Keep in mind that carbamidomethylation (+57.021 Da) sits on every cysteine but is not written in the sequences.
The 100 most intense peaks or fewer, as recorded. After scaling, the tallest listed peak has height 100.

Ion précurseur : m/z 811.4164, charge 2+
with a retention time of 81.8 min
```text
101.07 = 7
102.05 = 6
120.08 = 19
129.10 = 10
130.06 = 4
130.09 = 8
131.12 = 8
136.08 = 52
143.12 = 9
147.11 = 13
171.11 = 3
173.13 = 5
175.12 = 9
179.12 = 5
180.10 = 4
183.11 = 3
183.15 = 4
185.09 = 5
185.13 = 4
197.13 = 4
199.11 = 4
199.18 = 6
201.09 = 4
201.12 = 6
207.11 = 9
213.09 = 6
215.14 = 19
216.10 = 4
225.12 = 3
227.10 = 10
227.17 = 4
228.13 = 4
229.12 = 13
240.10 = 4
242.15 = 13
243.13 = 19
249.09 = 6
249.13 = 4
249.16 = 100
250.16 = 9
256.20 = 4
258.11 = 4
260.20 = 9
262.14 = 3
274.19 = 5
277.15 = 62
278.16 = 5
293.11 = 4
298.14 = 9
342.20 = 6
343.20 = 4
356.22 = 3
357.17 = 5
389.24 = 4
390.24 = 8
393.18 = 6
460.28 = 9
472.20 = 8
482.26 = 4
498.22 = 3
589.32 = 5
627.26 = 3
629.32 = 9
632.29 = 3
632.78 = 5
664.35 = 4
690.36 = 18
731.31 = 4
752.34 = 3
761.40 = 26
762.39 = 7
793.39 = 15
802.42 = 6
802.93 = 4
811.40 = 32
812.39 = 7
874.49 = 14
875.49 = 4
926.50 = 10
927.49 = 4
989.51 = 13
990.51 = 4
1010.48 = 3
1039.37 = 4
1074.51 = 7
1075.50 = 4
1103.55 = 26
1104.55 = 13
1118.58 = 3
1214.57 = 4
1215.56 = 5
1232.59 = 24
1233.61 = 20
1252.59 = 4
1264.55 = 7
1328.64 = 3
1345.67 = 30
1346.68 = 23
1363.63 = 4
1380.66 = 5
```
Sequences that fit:
#1 YILENDLATEAELK	0.99
Modifications: none; Theoretical neutral mass: 1620.8247 Da; Intensity explained: 61%; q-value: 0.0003; Species: Marchantia polymorpha; Neutral mass: 1620.818 Da
Peak identities: 147.11 y1 +K; 260.20 y2 +L; 389.24 y3 +E; 460.28 y4 +A; 589.32 y5 +E; 690.36 y6 +T; 761.40 y7 +A; 874.49 y8 +L; 989.51 y9 +D; 1103.55 y10 +N; 1232.59 y11 +E; 1345.67 y12 +L; 277.15 b2 +YI; 390.24 b3 +L; 129.10 y1-H2O; 130.09 y1-NH3; 1215.56 y11-NH3; 249.16 a2; 185.13 LA internal; 199.18 IL-CO internal; 201.09 EA internal; 201.12 DL-CO internal; 215.14 LE-CO internal; 225.12 LE-H2O internal; 227.17 IL internal; 229.12 DL internal; 243.13 LE internal; 356.22 ILE internal; 357.17 LEN internal; 102.05 immonium E; 136.08 immonium Y; 250.16 a2 isotope; 278.16 b2 isotope; 875.49 y8 isotope; 1104.55 y10 isotope; 1233.61 y11 isotope; 1346.68 y12 isotope

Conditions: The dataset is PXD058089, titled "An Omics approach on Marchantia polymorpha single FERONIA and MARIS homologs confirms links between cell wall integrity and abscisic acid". This one is from Marchantia polymorpha. Experimental condition: run type: fraction series; material: thallus with rhizoids; pooled conditions: Tak-1, Tak-2, Mpfer-1, Mpmri-1; extract: strong cation exchange fractionation; fraction: SCX fraction 5. Proteins were subjected to digestion with trypsin. Fragmentation: HCD; instrument: Q Exactive Plus.